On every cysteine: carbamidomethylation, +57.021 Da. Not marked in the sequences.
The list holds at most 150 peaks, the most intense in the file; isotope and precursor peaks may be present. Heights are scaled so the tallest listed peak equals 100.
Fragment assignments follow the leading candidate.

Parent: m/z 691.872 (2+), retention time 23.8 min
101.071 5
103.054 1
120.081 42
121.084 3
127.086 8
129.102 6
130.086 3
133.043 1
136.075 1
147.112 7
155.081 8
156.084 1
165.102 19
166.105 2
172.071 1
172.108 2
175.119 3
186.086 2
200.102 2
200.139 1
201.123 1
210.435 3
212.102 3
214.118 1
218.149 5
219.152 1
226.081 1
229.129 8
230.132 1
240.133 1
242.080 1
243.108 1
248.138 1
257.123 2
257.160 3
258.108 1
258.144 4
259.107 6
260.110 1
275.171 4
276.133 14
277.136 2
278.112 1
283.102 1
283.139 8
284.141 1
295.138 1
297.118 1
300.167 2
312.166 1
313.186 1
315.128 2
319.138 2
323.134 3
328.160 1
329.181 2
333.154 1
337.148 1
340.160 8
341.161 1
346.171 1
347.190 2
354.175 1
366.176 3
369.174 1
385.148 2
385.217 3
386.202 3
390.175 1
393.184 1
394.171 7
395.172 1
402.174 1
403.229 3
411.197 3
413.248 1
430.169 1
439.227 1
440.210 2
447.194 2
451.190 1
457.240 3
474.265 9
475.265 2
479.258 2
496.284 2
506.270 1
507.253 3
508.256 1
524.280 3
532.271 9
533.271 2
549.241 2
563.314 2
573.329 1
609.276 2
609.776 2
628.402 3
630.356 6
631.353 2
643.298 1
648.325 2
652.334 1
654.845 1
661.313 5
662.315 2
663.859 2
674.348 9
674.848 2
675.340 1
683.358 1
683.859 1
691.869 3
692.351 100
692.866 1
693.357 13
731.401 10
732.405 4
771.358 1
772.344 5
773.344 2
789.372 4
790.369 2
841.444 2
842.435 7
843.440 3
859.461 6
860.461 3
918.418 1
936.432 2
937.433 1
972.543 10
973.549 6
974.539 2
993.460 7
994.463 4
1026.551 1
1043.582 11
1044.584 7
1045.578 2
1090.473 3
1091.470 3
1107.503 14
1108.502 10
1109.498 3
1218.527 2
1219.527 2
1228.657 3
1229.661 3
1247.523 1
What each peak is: y1 +K (147.11); y2 +Q (275.17); y3 +Q (403.23); y4 +A (474.27); y5 +V (573.33); y6 +G (630.36); y7 +T (731.40); y8 +Q (859.46); y9 +L (972.54); y10 +A (1043.58); y12 +GQ (1228.66); b2 +GP (155.08); b3 +G (212.10); b4 +Q (340.16); b5 +A (411.20); b6 +L (524.28); b7 +Q (652.33); y1-H2O (129.10); y1-NH3 (130.09); y2-H2O (257.16); y2-NH3 (258.14); y3-H2O (385.22); y3-NH3 (386.20); y4-NH3 (457.24); y8-H2O (841.44); y8-NH3 (842.44); y10-NH3 (1026.55); y13-NH3^2+ (654.85); b4-NH3 (323.13); b5-H2O (393.18); b5-NH3 (394.17); b6-H2O (506.27); b6-NH3 (507.25); a2 (127.09); a4 (312.17); a6 (496.28); parent-NH3^2+ (683.36); parent^2+ (691.87); int GQA (257.12); int PGQ (283.14); int QAL (313.19); int AQQ (328.16); int TGVA (329.18); int PGQA (354.18); imm(Q) (101.07); b2 isotope (156.08); int PGQ isotope (284.14); b4 isotope (341.16); b5-NH3 isotope (395.17); y4 isotope (475.27); b6-NH3 isotope (508.26); y6 isotope (631.35); parent-NH3^2+ isotope (683.86); y7 isotope (732.41); y8-NH3 isotope (843.44); y8 isotope (860.46); y9 isotope (973.55); y10 isotope (1044.58); y10 2nd isotope (1045.58); y12 isotope (1229.66)
Ranking: {"GPGQALQTGVAQQK": "firm"}
Modifications: none
Formula: C58H99N19O20
Cleavages seen: 12 of 13
From protein: Heterogeneous nuclear ribonucleoproteins A2/B1-like (LOC116286583, A0A6P8H0W0)
Residues the ladder does not order: G1-P2

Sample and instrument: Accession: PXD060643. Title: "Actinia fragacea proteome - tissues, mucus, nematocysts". Sample origin: Actinia fragacea. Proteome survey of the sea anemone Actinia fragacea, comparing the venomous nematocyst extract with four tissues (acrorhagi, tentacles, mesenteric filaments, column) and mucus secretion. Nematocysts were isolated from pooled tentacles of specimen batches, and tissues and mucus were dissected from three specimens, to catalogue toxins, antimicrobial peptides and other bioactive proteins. enzyme=trypsin. These spectra were measured on Q Exactive HF.